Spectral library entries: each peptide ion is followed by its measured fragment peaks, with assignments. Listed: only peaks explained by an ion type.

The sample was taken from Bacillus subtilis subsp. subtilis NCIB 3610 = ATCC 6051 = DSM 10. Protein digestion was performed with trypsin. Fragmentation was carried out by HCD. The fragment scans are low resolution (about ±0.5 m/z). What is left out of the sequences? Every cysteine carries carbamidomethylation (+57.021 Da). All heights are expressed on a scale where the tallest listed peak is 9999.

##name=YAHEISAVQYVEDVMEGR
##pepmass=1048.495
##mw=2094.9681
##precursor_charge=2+
# m/z (Th)  INTENSITY  assignment
232.15  2064  y(2)
235.12  914  b(2)
354.12  1921  b(3)-H2O
372.15  9999  b(3)
373.20  2569  b(3) 13C
492.12  1411  y(4)
501.13  6954  b(4)
591.18  2852  y(5)
613.14  946  y(10)²⁺
614.18  3943  b(5)
701.15  2211  b(6)
702.22  1302  b(6) 13C
706.14  1412  y(6)
744.27  943  a(7)
754.19  1549  b(7)-H2O
772.10  1743  b(7)
835.15  1415  y(7)
871.51  1709  b(8)
872.44  1038  b(8) 13C
934.26  1967  y(8)
935.40  919  y(8) 13C
1097.41  1513  y(9)
Certainty: 0.99

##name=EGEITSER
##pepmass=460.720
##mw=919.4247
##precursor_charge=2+
# m/z (Th)  INTENSITY  assignment
298.07  2030  b(3)-H2O
304.23  874  y(2)
374.23  478  y(3)-NH3
391.25  3955  y(3)
392.40  598  y(3) 13C
452.05  1965  precursor-H2O²⁺
474.16  1085  y(4)-H2O
492.20  9999  y(4)
493.22  1299  y(4) 13C
605.42  3435  y(5)
734.37  903  y(6)
791.32  697  y(7)
Certainty: 0.99

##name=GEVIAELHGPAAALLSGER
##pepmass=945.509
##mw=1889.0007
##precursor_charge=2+
# m/z (Th)  INTENSITY  assignment
258.18  1536  a(3)
286.12  5596  b(3)
304.13  1020  y(2)
371.15  1096  a(4)
399.19  2003  b(4)
442.16  997  a(5)
470.09  1543  b(5)
561.21  1177  y(5)
571.28  1273  a(6)
581.21  1010  b(6)-H2O
589.89  3878  y(12)²⁺
599.27  3172  b(6)
745.38  922  y(7)
821.47  1062  a(8)
849.31  2243  b(8)
906.38  1158  b(9)
936.73  1089  precursor-H2O²⁺
984.53  4754  y(10)
1041.56  9999  y(11)
1042.54  3425  y(11) 13C
1178.59  5475  y(12)
1179.52  2985  y(12) 13C
Certainty: 0.99

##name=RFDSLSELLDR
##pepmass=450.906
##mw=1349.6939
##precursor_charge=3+
# m/z (Th)  INTENSITY  assignment
290.22  3994  y(2)
304.07  3143  b(2)
401.20  1928  b(3)-H2O
403.23  8163  y(3)
404.20  1852  y(3) 13C
419.17  3447  b(3)
420.28  1357  b(3) 13C
423.15  6100  y(7)²⁺
488.11  1794  b(4)-H2O
506.14  8709  b(4)
507.11  2073  b(4) 13C
516.23  9999  y(4)
517.21  2282  y(4) 13C
619.14  5381  b(5)
620.13  1611  b(5) 13C
645.18  3042  y(5)
706.24  1634  b(6)
732.30  4804  y(6)
733.27  1629  y(6) 13C
835.48  4699  b(7)
Certainty: 0.99

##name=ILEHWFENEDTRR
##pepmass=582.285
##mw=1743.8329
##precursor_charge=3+
# m/z (Th)  INTENSITY  assignment
216.83  4152  y(3)²⁺
227.20  1870  b(2)
396.03  1620  y(6)²⁺
415.20  564  y(3)-NH3
432.20  1126  y(3)
433.35  325  y(3) 13C
460.40  691  y(7)²⁺
464.19  6557  y(10)³⁺
493.22  447  b(4)
507.19  1247  y(11)³⁺
533.66  1886  y(8)²⁺
544.86  3134  y(12)³⁺
547.17  316  y(4)
627.10  9999  y(9)²⁺
695.68  5922  y(10)²⁺
751.29  2448  y(11)-NH3²⁺ or y(11)-H2O²⁺
760.18  8891  y(11)²⁺
790.24  300  y(6)
816.83  4619  y(12)²⁺
Certainty: 0.99